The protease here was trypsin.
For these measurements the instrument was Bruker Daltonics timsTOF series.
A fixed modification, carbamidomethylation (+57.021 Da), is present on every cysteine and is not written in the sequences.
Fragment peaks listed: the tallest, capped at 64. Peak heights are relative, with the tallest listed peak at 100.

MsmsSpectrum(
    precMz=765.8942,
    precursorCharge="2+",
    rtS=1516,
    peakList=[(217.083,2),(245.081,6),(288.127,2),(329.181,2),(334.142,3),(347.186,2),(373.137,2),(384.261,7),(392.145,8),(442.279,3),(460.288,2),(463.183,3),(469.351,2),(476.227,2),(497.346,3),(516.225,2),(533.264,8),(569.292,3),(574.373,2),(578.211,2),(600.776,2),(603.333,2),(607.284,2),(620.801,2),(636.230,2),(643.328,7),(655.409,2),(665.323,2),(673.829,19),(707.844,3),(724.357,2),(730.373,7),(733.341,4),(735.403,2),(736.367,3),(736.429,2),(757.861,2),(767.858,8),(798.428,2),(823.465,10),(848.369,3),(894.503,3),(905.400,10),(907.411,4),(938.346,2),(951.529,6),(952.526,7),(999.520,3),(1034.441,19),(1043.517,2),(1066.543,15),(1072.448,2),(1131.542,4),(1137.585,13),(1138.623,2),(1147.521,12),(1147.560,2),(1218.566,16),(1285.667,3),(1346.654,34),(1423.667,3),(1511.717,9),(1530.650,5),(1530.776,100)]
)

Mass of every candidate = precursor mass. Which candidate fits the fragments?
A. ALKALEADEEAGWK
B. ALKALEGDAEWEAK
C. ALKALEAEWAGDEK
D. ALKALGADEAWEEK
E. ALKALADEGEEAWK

ALKALEGDAEWEAK, listed as B.

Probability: 99%
Peak identities:
329.181 y3-H2O
347.186 y3
373.137 internal-EGDA
384.261 b4
469.351 a5
497.346 b5
533.264 y4
600.776 y11-H2O++
665.323 y12-NH3++
673.829 y12++
730.373 y13++
733.341 y6
798.428 b8
848.369 y7
905.400 y8
1034.441 y9
1147.521 y10
1218.566 y11
1346.654 y12
1530.776 precursor